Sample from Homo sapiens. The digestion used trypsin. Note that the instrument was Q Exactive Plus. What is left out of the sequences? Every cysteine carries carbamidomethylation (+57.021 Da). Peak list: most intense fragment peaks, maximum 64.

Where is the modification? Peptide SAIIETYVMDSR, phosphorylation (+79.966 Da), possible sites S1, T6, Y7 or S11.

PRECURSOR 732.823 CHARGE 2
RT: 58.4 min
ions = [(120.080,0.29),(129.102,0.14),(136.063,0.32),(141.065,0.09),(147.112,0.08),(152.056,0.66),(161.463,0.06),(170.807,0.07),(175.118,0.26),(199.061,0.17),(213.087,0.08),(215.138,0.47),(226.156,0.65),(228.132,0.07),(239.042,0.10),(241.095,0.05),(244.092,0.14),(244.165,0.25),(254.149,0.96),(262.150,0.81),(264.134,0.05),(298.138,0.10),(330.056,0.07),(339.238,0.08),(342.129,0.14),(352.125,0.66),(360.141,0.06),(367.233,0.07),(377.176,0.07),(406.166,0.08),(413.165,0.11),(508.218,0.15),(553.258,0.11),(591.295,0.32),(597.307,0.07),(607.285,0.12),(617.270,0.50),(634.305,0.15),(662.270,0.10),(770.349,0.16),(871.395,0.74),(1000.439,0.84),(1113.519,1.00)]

ion(s): y7 at 871.395, y8 at 1000.439 and y9 at 1113.519 | fits: S1 | does not fit: T6. On the basis of y7 at 871.395, y8 at 1000.439 and y9 at 1113.519, the site that fits is S1, not Y7. Agreement with y2 at 262.150, y8 at 1000.439 and y9 at 1113.519 is found for S1 but not for S11. The peptide is S[+79.9663]AIIETYVMDSR, with the modification on S1.

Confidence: 99%
Fragment matches:
1113.519 → y9
254.149 → b3-98
1000.439 → y8
262.150 → y2
871.395 → y7
352.125 → b3
175.118 → y1
770.349 → y6
508.218 → y4
607.285 → y5
239.042 → b2
141.065 → b2-98
367.233 → b4-98
377.176 → y3